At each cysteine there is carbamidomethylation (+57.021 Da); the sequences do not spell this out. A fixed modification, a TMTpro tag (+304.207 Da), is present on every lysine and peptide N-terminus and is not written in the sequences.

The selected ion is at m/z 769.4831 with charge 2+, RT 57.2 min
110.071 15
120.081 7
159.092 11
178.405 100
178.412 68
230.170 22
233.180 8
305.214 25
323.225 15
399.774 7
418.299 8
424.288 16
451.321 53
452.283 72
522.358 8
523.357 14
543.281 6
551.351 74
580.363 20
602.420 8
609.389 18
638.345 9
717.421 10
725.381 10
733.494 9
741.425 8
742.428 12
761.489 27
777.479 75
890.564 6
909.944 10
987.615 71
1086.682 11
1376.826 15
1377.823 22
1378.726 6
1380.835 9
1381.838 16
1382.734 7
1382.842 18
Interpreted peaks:
immonium F 120.081
tag ion 305.214
a1+ 424.288
y1+ 451.321
b1+ 452.283
y2+ 522.358
a2+ 523.357
b2+ 551.351
y3+ 609.389
a4+ 733.494
b4+ 761.489
y5+ 777.479
y6+ 890.564
y7+ 987.615
y8+ 1086.682
Putative peptide: FVPLPASAK
P(correct): 0.99
Competing matches: none
Modified residues: only the fixed ones; Matched intensity: 52%; Bond coverage: 7 of 8; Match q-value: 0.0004; Source protein: Tapasin (TAPBP, O15533); Position in protein: 96-104; Protein's organism: Homo sapiens

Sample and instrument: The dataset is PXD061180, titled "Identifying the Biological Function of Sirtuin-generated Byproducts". Sample organism: Homo sapiens. Conditions of this sample: strain: HCT116; material: cell lysate; extract: soluble fraction after 48-58 °C heat gradient; multiplexed treatments: water control, O-acetyl-ADP-ribose, ADP-ribose, nicotinamide, NAD, AMP (1 mM each). Proteins were cut into peptides with trypsin. Fragment spectra were generated by HCD and measured on Orbitrap Fusion Lumos.